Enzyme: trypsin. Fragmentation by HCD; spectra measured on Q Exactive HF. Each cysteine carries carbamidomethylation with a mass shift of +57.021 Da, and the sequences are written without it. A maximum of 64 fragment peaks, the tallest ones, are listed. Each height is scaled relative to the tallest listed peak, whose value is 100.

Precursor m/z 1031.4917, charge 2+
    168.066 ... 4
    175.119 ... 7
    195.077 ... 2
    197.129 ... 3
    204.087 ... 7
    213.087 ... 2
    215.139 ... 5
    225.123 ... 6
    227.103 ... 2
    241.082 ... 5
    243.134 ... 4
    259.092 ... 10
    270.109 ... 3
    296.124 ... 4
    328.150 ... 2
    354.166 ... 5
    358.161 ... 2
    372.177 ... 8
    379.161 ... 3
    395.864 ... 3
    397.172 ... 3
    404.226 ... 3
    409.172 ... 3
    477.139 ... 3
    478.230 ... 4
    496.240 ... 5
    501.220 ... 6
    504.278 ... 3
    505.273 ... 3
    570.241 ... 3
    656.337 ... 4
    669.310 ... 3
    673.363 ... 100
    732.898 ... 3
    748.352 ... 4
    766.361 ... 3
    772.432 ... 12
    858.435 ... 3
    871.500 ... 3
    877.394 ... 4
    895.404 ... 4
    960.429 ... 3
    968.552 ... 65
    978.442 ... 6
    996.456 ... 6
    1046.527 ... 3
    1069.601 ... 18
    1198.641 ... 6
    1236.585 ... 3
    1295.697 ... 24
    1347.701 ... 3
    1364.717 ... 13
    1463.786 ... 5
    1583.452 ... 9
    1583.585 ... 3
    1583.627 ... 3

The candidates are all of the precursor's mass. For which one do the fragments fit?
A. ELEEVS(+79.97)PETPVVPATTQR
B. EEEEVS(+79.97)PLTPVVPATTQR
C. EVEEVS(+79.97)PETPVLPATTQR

Choice A (ELEEVS(+79.97)PETPVVPATTQR). Matched fragment ions of the b and y series: 13 for A, 9 for B and 5 for C.

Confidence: confident
Peak identities: {"y1": 175.119, "y3": 404.226, "y4": 505.273, "y6": 673.363, "y7": 772.432, "y8": 871.500, "y9": 968.552, "y10": 1069.601, "y11": 1198.641, "y12": 1295.697, "b2": 243.134, "b3": 372.177, "b4": 501.220, "y6-NH3": 656.337, "y13-H3PO4": 1364.717, "y14-H3PO4": 1463.786, "b2-H2O": 225.123, "b3-H2O": 354.166, "b6-H3PO4": 669.310, "b7-H3PO4": 766.361, "b8-H3PO4": 895.404, "b9-H3PO4": 996.456, "a2": 215.139, "int. PV": 197.129, "int. PE": 227.103, "int. EE-H2O": 241.082, "int. EE": 259.092, "int. PET": 328.150, "int. EEV": 358.161}